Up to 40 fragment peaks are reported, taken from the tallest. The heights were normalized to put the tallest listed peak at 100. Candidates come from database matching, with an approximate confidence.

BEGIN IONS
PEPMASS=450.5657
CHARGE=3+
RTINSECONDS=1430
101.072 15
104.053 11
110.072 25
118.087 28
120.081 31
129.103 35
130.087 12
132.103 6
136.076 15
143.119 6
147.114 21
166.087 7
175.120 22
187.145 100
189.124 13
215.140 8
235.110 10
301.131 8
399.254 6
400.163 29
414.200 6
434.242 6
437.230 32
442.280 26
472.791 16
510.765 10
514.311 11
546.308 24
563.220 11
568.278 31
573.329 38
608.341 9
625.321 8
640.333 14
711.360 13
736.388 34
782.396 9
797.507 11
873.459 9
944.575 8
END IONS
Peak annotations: 110.072 = imm. H; 120.081 = imm. F; 129.103 = y1-H2O; 130.087 = y1-NH3; 136.076 = imm. Y; 147.114 = y1; 187.145 = a2; 215.140 = b2; 301.131 = internal HY; 400.163 = internal DFH; 437.230 = y7++; 510.765 = y8++; 568.278 = y9++; 573.329 = y5; 736.388 = y6; 873.459 = y7
Putative peptide: TIDFHYPETVK
Match probability: 0.99
Modifications: none
Molecular formula: C63H92N14O19
Calculated monoisotopic mass: 1348.6663 Da
Error: +6.6 ppm
Bond coverage: 6 of 10
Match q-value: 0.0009
Precursor neutral mass: 1348.675 Da
Termini: one end was not made by the enzyme
Order taken from the database: T1-I2, P7-V10

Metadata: The sample comes from Desulfofundulus sp. TPOSR. Recorded for this sample: strain: TPOSR (DSM 110707); genome: GCF_011393055.1; material: cells; treatment: methanol (20 mM) as electron donor; time: mid-exponential phase. The proteins underwent trypsin digestion. Instrument = Orbitrap Exploris 480; fragmentation = HCD.